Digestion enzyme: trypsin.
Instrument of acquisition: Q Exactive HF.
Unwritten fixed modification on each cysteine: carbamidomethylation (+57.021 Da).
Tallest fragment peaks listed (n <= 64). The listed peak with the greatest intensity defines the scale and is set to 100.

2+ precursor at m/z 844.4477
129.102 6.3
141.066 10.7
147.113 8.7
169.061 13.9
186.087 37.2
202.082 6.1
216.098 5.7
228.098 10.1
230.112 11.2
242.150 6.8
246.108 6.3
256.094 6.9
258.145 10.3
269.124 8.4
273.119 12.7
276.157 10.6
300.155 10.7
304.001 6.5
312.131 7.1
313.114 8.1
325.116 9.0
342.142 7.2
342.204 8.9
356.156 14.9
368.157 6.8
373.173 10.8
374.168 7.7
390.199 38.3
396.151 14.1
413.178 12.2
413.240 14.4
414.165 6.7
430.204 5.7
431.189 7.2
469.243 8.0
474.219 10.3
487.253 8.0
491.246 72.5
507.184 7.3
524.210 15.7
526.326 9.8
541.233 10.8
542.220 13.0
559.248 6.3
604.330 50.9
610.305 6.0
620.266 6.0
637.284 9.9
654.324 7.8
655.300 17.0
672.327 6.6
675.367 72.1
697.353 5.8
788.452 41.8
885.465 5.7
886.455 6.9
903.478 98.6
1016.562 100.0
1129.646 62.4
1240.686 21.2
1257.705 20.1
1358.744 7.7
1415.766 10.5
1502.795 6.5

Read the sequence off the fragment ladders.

At charge 2+, a precursor m/z of 844.4477 gives a neutral mass of 1686.881 Da.

y-ion series, C-terminus onward, starting at 19.018 (water plus a proton):
y1 147.113: +128.095 = K
y2 276.157: +129.044 = E
y3 390.199: +114.042 = N
y4 491.246: +101.047 = T
y5 604.330: +113.084 = L/I
y6 675.367: +71.037 = A
y7 788.452: +113.085 = L/I
y8 903.478: +115.026 = D
y9 1016.562: +113.084 = L/I
y10 1129.646: +113.084 = L/I
y11 1257.705: +128.059 = Q
y12 1358.744: +101.039 = T
y13 1415.766: +57.022 = G
y14 1502.795: +87.029 = S
Whole peptide (MH+) minus the last y ion: 185.09 = tentatively A + N, or G + Q, order unknown

We read the b series from the N-terminus, starting from a proton (1.007):
b2 186.087: +185.080 = tentatively A + N, or G + Q, order unknown
b3 273.119: +87.032 = S
b5 431.189: +158.070 = tentatively A + S, or G + T, order unknown
b6 559.248: +128.059 = Q
b7 672.327: +113.079 = L/I

These singly charged ions give only part of the sequence: [185.080]SGTQLLDLALTNEK. Each L may be isoleucine.

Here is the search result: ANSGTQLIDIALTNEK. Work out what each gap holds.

185.080 = AN (calculated 185.080)
Total: 1686.879 Da calculated, 1686.881 Da from the precursor.

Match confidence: almost certain
Assigned peaks:
y1-18: 129.102
y1: 147.113
b2-17: 169.061
b2: 186.087
int NS: 202.082
int TN: 216.098
int SGT-18: 228.098
int TQ: 230.112
int QL: 242.150
int SGT: 246.108
b3-17: 256.094
y2-18: 258.145
b3: 273.119
y2: 276.157
int DIA: 300.155
b4-18: 312.131
b4-17: 313.114
int LID: 342.204
y3-17: 373.173
int SGTQ: 374.168
y3: 390.199
b5-18: 413.178
int IDIA: 413.240
b5-17: 414.165
b5: 431.189
y4-17: 474.219
y4: 491.246
b6-18: 541.233
b6-17: 542.220
b6: 559.248
y5: 604.330
b7-18: 654.324
b7-17: 655.300
b7: 672.327
y6: 675.367
y7: 788.452
y8-18: 885.465
y8-17: 886.455
y8: 903.478
y9: 1016.562
y10: 1129.646
y11-17: 1240.686
y11: 1257.705
y12: 1358.744
y13: 1415.766
y14: 1502.795